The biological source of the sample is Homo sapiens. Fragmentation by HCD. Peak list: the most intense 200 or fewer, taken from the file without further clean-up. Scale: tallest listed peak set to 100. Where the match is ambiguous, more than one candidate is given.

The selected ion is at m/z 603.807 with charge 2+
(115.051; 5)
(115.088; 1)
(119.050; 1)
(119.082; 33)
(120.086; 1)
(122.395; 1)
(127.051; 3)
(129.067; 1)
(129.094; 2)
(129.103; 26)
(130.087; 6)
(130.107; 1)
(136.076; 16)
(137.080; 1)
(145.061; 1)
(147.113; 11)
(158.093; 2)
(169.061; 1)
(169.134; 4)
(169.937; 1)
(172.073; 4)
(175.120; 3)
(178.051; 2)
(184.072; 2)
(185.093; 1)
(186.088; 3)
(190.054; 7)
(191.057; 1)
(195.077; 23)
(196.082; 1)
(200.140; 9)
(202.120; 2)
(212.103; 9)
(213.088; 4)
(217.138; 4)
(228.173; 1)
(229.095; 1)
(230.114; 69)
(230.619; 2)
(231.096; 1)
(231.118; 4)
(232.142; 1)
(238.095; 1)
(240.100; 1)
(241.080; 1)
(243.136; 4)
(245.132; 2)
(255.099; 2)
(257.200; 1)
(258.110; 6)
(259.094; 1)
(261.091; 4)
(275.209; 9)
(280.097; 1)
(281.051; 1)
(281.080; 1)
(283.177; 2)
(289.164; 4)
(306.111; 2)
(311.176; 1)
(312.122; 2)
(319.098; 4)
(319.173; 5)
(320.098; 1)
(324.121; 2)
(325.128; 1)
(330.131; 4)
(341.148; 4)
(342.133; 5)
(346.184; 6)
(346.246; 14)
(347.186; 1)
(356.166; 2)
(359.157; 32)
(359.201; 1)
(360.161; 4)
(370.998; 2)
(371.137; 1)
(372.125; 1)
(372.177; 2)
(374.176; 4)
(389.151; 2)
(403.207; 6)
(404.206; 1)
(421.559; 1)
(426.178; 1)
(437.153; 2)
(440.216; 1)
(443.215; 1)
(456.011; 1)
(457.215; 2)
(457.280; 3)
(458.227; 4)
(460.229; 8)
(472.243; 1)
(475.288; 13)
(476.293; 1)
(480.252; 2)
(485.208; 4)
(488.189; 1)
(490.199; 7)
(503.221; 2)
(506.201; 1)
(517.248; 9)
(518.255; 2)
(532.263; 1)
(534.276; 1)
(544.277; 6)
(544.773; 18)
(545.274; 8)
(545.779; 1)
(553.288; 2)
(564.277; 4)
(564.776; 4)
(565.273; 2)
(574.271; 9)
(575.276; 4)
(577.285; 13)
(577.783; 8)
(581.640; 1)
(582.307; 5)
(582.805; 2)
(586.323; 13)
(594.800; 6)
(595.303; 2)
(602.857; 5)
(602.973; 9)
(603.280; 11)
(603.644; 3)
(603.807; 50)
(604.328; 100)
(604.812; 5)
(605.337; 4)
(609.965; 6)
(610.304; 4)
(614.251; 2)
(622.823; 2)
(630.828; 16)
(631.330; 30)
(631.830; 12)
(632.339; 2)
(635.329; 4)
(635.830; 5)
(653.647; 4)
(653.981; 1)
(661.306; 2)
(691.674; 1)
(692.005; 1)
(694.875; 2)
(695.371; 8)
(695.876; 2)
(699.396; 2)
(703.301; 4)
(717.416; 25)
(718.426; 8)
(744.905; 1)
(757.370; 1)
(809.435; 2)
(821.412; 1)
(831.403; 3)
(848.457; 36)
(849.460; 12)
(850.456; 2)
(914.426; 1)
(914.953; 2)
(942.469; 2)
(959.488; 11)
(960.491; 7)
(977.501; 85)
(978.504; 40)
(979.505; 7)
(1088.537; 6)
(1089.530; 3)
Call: TQEMLEEAKK
ID confidence: confident
Mods: none; Elemental formula: C50H87N13O19S; Theoretical neutral mass: 1205.5962 Da; Protein match: Prefoldin subunit 4 (PFDN4, Q9NQP4); Position in protein: 83-92; Organism: Homo sapiens; Order not shown by the fragments: L5-E6
Annotation:
* 147.113 = y1
* 275.209 = y2
* 346.246 = y3
* 475.288 = y4
* 717.416 = y6
* 848.457 = y7
* 977.501 = y8
* 553.288 = y9^2
* 230.114 = b2
* 359.157 = b3
* 490.199 = b4
* 129.103 = y1-H2O
* 130.087 = y1-NH3
* 257.200 = y2-H2O
* 457.280 = y4-H2O
* 586.323 = y5-H2O
* 959.488 = y8-H2O
* 480.252 = y8-H2O^2
* 1088.537 = y9-NH3
* 544.277 = y9-H2O^2
* 544.773 = y9-NH3^2
* 212.103 = b2-H2O
* 213.088 = b2-NH3
* 341.148 = b3-H2O
* 342.133 = b3-NH3
* 202.120 = a2
* 594.800 = precursor-H2O^2
* 603.807 = precursor^2
* 200.140 = int. AK
* 217.138 = int. ML-CO
* 231.096 = int. EE-CO
* 240.100 = int. QE-H2O
* 241.080 = int. EE-H2O
* 243.136 = int. LE
* 245.132 = int. ML
* 258.110 = int. QE
* 259.094 = int. EE
* 261.091 = int. EM
* 312.122 = int. EEA-H2O
* 330.131 = int. EEA
* 356.166 = int. EML-H2O
* 371.137 = int. QEM-H2O
* 372.177 = int. LEE
* 374.176 = int. EML
* 389.151 = int. QEM
* 443.215 = int. LEEA
* 458.227 = int. EEAK
* 503.221 = int. EMLE
* 130.107 = y1-H2O iso1
* 231.118 = b2 iso1
* 360.161 = b3 iso1
* 476.293 = y4 iso1
* 545.274 = y9-NH3^2 iso1
* 545.779 = y9-NH3^2 iso2
* 595.303 = precursor-H2O^2 iso1
* 718.426 = y6 iso1
* 849.460 = y7 iso1
* 850.456 = y7 iso2
* 960.491 = y8-H2O iso1
* 978.504 = y8 iso1
* 979.505 = y8 iso2